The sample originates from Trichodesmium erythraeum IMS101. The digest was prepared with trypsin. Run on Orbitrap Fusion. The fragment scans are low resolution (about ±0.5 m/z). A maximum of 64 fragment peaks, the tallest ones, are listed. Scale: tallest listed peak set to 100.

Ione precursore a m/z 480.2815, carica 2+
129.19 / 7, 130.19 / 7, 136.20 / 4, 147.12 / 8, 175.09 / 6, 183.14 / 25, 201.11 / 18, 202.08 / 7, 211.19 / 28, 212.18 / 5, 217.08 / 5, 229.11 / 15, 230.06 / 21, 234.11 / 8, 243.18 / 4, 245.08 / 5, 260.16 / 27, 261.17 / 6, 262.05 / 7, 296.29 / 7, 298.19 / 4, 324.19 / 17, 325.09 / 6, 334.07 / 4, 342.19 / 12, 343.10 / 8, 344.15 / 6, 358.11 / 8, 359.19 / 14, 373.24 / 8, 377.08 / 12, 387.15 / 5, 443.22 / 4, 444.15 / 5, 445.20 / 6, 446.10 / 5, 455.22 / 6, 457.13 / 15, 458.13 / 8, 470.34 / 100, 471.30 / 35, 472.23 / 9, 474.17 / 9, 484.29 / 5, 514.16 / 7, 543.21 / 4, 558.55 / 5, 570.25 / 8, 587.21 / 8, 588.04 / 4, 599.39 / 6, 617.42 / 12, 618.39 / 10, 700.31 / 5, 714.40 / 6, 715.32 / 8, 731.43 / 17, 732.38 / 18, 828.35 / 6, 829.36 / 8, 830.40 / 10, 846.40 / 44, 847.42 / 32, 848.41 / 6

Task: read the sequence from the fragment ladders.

Taking the precursor at m/z 480.2815 with its charge of 2+, we get a neutral mass of 958.548 Da.

y series, reading in from the C-terminus, initial value water plus a proton (19.018):
y1 147.12: +128.10 = K/Q
y2 260.16: +113.04 = L/I
y3 373.24: +113.08 = L/I
y4 470.34: +97.10 = P
y5 617.42: +147.08 = F
y6 731.43: +114.01 = N
y7 846.40: +114.97 = D
Step from the last y ion to MH+: 113.16 = L/I

b series read N-terminus first; origin at a proton (1.007):
b2 229.11: +228.10 = maybe D + L/I, or E + V, or M + P, or N + N; order not shown
b3 343.10: +113.99 = N
b5 587.21: +244.11 = maybe D + E, or F + P, or L/I + M, or M(+15.99) + P; order not shown
b6 700.31: +113.10 = L/I
From the last b ion up to MH+ less water: 241.24 = maybe K/Q + L/I; order not shown

Peptide match IDNFPLLK; calc. mass 958.549 Da. The masses do not tell L from I or K from Q, so that choice is not read from the ladders.

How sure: near certain, 99%
Fragment matches: {"147.12": "y1", "201.11": "a2", "211.19": "b2-18", "229.11": "b2", "243.18": "y2-17", "260.16": "y2", "343.10": "b3", "373.24": "y3", "470.34": "y4", "570.25": "b5-17", "587.21": "b5", "599.39": "y5-18", "617.42": "y5", "700.31": "b6", "714.40": "y6-17", "731.43": "y6", "828.35": "y7-18", "829.36": "y7-17", "846.40": "y7"}